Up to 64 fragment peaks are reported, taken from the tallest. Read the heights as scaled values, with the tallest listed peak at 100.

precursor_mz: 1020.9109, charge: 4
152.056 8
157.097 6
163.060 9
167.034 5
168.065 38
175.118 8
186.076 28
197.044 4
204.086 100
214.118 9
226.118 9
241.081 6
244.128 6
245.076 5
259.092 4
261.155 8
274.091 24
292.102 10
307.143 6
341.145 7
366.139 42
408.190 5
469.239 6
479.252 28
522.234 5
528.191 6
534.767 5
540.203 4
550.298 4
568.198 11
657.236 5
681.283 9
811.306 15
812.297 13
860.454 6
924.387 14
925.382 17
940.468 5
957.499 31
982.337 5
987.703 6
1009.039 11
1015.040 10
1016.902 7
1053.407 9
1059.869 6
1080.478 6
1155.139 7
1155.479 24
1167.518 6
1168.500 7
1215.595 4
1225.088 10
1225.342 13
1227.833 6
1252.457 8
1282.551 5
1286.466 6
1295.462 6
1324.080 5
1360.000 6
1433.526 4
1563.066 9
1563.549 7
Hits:
1. DDEAHLQEDQGEEEC(+57.02)FHDC(+57.02)SASFEEEPGADKVENK	90%
Mods: carbamidomethylation on C15 and carbamidomethylation on C19 | Monoisotopic mass: 4079.6181 Da | Bond coverage: 8 of 34 | Precursor neutral mass: 4079.614 Da | Order not shown by the fragments: D1-H5, Q7-D9, Q10-S22, F23-E24, G28-E33, N34-K35
Assignments:
internal PGA 226.118
y2-NH3 244.128
y2 261.155
b6 2+ 341.145
internal PGADK 469.239
y9 2+ 479.252
y10-H2O 2+ 534.767
a5 540.203
b5 568.198
b6 681.283
y8 860.454
y9-NH3 940.468
y9 957.499
b9 1053.407
b22-H2O 2+ 1286.466
b22 2+ 1295.462
b23-H2O 2+ 1360.000
b24 2+ 1433.526

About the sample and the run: The protease here was trypsin. Fragmented using HCD.